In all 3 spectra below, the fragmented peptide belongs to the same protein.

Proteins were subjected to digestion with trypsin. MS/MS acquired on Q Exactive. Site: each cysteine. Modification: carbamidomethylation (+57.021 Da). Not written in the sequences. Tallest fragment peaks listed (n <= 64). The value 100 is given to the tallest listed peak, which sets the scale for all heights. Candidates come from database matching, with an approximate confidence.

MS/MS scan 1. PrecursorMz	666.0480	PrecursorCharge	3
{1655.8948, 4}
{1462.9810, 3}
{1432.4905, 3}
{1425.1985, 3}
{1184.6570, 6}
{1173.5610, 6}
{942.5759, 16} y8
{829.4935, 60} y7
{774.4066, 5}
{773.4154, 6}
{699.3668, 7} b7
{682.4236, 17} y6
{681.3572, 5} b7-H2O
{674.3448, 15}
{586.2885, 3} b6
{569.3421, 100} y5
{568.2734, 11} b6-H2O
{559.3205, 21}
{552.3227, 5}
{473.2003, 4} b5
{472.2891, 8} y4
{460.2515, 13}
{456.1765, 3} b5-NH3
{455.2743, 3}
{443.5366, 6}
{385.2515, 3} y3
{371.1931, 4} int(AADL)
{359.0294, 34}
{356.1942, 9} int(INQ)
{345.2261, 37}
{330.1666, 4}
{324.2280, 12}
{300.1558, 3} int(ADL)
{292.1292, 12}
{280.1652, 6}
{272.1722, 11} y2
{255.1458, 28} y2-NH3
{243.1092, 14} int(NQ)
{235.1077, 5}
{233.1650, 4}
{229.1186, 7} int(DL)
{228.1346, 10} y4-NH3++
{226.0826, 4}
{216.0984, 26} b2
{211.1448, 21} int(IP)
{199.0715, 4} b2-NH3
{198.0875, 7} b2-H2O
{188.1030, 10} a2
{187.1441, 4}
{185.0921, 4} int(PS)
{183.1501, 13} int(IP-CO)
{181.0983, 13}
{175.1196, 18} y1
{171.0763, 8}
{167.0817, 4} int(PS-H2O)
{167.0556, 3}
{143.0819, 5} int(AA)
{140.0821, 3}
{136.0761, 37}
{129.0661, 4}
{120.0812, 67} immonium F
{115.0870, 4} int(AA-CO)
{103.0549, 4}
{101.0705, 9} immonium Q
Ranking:
#1 NTAADLIINQLFIPSLPR 99%

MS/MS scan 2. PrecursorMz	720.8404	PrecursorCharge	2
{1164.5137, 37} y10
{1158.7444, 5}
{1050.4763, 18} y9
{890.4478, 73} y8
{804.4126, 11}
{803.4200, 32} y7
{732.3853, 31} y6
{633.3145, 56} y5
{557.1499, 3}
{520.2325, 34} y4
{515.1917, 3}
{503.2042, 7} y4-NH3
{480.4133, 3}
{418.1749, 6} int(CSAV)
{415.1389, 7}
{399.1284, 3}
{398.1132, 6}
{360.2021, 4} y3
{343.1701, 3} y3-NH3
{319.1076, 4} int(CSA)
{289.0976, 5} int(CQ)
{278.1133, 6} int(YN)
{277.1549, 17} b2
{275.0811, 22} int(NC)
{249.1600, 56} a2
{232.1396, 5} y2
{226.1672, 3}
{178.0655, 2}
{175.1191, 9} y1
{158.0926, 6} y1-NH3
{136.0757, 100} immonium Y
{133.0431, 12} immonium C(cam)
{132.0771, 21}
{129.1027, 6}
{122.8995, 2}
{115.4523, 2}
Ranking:
#1 LYNCSAVICQGR 99%

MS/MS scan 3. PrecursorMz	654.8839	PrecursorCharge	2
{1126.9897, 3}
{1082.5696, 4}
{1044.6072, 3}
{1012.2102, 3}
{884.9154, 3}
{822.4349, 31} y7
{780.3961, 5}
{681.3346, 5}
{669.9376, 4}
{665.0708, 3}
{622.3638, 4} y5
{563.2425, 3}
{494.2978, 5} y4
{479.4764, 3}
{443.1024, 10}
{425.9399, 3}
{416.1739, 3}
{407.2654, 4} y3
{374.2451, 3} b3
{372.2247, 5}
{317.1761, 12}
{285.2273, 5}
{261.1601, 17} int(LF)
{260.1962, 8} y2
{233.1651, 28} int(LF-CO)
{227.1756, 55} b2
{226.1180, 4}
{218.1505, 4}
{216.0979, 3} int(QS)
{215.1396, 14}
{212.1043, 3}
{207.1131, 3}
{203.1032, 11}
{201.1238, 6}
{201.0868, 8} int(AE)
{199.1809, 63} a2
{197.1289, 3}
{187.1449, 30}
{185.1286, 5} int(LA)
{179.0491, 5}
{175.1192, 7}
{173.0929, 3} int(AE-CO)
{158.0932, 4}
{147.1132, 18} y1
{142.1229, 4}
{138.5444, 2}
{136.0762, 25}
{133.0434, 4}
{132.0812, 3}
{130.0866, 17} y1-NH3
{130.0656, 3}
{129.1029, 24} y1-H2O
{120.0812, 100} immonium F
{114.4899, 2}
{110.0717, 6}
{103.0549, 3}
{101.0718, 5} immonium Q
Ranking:
#1 LLFLAEQSFIK 99%

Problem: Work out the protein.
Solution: Glutamine-dependent NAD(+) synthetase (nadE, A0A0B7GZR1, Treponema phagedenis).

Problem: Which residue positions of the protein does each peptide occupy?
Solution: LYNCSAVICQGR (99-110), NTAADLIINQLFIPSLPR (169-186), LLFLAEQSFIK (567-577).

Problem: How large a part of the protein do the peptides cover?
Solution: 6% of the sequence (41 out of 646 residues).